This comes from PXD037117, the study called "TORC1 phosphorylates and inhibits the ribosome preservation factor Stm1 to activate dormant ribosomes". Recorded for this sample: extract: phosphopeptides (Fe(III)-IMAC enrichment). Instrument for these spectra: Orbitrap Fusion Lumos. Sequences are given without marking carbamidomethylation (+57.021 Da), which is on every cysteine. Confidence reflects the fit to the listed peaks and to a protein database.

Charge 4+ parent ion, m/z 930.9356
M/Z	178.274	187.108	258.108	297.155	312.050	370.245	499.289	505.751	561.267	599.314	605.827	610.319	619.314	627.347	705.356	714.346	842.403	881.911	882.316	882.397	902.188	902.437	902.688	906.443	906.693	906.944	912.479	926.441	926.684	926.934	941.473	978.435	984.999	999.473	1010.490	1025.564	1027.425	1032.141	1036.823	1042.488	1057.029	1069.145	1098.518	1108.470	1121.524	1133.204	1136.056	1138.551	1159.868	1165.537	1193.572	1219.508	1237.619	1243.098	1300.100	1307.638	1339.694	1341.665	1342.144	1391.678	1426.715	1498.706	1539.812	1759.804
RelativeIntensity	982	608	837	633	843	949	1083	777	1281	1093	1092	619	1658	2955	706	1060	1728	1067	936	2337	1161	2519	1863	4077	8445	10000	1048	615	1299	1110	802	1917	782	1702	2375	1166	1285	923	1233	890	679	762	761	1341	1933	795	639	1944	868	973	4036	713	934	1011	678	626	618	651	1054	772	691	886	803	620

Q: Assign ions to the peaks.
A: 599.314 y5, 714.346 y6 +D, 842.403 y7 +Q, 941.473 y8 +V, 1108.470 y9 +S[+79.9663], 1027.425 y19^2, 1032.141 y29^3, 370.245 b4, 499.289 b5 +E, 627.347 b6 +Q, 912.479 b9 +PST, 1025.564 b10 +L, 605.827 b12^2 +NA, 1339.694 b13 +E, 1426.715 b14 +S, 1539.812 b15 +I, 984.999 b19^2, 1057.029 b21^2 +SG, 1136.056 b23^2 +SA, 1193.572 b24^2 +D, 1243.098 b25^2 +V, 1010.490 y9-H3PO4, 505.751 y9-H3PO4^2, 1138.551 y10-H3PO4, 1219.508 y10-NH3, 1237.619 y11-H3PO4, 619.314 y11-H3PO4^2, 978.435 y19-H3PO4^2, 1042.488 y20-H3PO4^2, 1498.706 y29-H3PO4^2, 610.319 b6-NH3, 705.356 b14-NH3^2, 1341.665 b27-H3PO4^2, 906.443 precursor-H3PO4^4, 926.441 precursor-H2O^4, 926.684 precursor-NH3^4, 187.108 SV internal, 258.108 EQ internal, 906.693 precursor-H3PO4^4 isotope, 906.944 precursor-H3PO4^4 2nd isotope, 926.934 precursor-NH3^4 isotope

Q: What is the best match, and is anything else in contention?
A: KVAAEQPSTLNAESIKGEDSGSADVQS[+79.9663]VQDHESVK
Match confidence: 0.99
Could also be: none found

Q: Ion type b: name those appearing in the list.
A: b4, b5, b6, b9, b10, b12, b13, b14, b15, b19, b21, b23, b24 and b25.

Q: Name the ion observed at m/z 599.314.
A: That peak, m/z 599.314, is y5: the last 5 residues (HESVK), charge 1+.

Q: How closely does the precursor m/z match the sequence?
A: The m/z calculates to 930.9364, so the error is -0.8 ppm.

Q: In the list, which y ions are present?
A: y5, y6, y7, y8, y9, y19 and y29.